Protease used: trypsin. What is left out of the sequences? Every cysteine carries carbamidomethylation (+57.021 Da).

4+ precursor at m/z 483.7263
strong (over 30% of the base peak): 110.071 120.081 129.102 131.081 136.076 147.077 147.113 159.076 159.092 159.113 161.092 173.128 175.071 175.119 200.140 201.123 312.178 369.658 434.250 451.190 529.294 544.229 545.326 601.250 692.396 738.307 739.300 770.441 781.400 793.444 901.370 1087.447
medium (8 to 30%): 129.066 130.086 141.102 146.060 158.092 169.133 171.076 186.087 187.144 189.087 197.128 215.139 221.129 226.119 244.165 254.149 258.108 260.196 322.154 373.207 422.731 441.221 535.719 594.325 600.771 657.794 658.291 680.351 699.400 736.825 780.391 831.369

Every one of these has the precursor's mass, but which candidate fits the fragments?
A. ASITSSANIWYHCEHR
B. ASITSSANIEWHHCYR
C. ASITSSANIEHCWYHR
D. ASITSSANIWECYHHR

Final answer: A, ASITSSANIWYHCEHR.

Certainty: confident, 99%
Annotation:
imm. H	110.07
a2	131.08
imm. Y	136.08
int(SS-CO)	147.08
y1-NH3	158.09
b2	159.08
imm. W	159.09
int(TS-CO)	161.09
int(TS-H2O)	171.08
int(SI-CO)	173.13
int(SS)	175.07
y1	175.12
int(AN)	186.09
int(IT-CO)	187.14
int(TS)	189.09
int(IT-H2O)	197.13
int(SI)	201.12
int(IT)	215.14
a3	244.17
b3-H2O	254.15
y2	312.18
y5^2+	369.66
b4	373.21
y3	441.22
y6^2+	451.19
y7-NH3^2+	535.72
y7^2+	544.23
y8^2+	600.77
y4	601.25
y9^2+	657.79
y9^2+ M+1	658.29
y11^2+	736.83
y5	738.31
y6	901.37
y7	1087.45